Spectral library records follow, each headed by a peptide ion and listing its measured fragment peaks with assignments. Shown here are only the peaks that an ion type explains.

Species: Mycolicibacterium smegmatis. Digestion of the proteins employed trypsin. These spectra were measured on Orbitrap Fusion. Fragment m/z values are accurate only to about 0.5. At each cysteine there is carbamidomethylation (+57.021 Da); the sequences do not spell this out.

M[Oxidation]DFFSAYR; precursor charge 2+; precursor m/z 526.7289
<pre>
136.08; 31% (immonium Y)
175.13; 37% (y1)
245.16; 17% (b2-H2O)
263.06; 58% (b2)
338.27; 9% (y2)
392.13; 13% (b3-H2O)
409.22; 15% (y3)
410.15; 21% (b3)
496.17; 100% (y4)
497.24; 24% (y4 isotope)
557.35; 19% (b4)
643.27; 82% (y5)
790.41; 47% (y6)
905.45; 20% (y7)
</pre>
Certainty: very high